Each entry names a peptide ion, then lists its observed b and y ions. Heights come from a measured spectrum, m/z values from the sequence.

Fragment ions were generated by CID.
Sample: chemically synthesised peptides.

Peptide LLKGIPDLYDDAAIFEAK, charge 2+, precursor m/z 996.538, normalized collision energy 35
BEGIN PEAKS
* 347.193 (6) [y3]
* 355.270 (2) [b3]
* 412.292 (2) [b4]
* 490.240 (2) [y9^2]
* 494.261 (31) [y4]
* 507.305 (5) [b9^2]
* 525.376 (8) [b5]
* 564.819 (3) [b10^2]
* 571.772 (18) [y10^2]
* 607.345 (16) [y5]
* 622.429 (2) [b6]
* 628.314 (2) [y11^2]
* 678.382 (9) [y6]
* 685.827 (6) [y12^2]
* 693.369 (5) [b13^2]
* 734.354 (15) [y13^2]
* 737.456 (7) [b7]
* 749.419 (15) [y7]
* 749.911 (15) [b14^2]
* 790.896 (6) [y14^2]
* 819.406 (2) [y15^2]
* 823.445 (2) [b15^2]
* 850.540 (12) [b8]
* 864.446 (26) [y8]
* 883.454 (16) [y16^2]
* 887.967 (16) [b16^2]
* 923.485 (19) [b17^2]
* 939.996 (100) [y17^2]
* 979.473 (47) [y9]
* 1013.603 (5) [b9]
* 1128.630 (11) [b10]
* 1142.536 (45) [y10]
* 1243.657 (14) [b11]
* 1255.620 (20) [y11]
* 1314.694 (6) [b12]
* 1370.647 (5) [y12]
* 1385.731 (7) [b13]
* 1467.700 (34) [y13]
* 1498.815 (14) [b14]
* 1645.884 (4) [b15]
* 1774.926 (4) [b16]
* 1845.963 (1) [b17]
END PEAKS

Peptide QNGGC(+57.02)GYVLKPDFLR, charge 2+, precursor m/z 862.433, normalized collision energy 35
BEGIN PEAKS
* 435.271 (40) [y3]
* 550.298 (7) [y4]
* 645.301 (7) [b12^2]
* 647.351 (100) [y5]
* 741.382 (20) [y13^2]
* 775.446 (40) [y6]
* 798.404 (47) [y14^2]
* 888.530 (27) [y7]
* 987.599 (20) [y8]
* 1077.515 (13) [b10]
* 1150.662 (7) [y9]
* 1207.683 (7) [y10]
* 1289.594 (13) [b12]
END PEAKS

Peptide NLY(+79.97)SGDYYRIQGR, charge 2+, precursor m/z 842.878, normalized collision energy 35
BEGIN PEAKS
* 360.199 (15) [y3]
* 396.727 (3) [y6^2]
* 471.164 (10) [b3]
* 473.283 (26) [y4]
* 478.259 (100) [y7^2]
* 535.773 (7) [y8^2]
* 558.196 (4) [b4]
* 564.283 (27) [y9^2]
* 607.799 (74) [y10^2]
* 615.217 (2) [b5]
* 629.384 (10) [y5]
* 727.311 (2) [b11^2]
* 729.314 (35) [y11^2]
* 730.244 (28) [b6]
* 785.856 (35) [y12^2]
* 792.448 (15) [y6]
* 893.308 (3) [b7]
* 955.511 (64) [y7]
* 1056.371 (2) [b8]
* 1070.538 (2) [y8]
* 1127.559 (3) [y9]
* 1212.472 (11) [b9]
* 1214.591 (3) [y10]
* 1325.556 (10) [b10]
* 1453.615 (8) [b11]
* 1457.621 (5) [y11]
* 1510.636 (5) [b12]
END PEAKS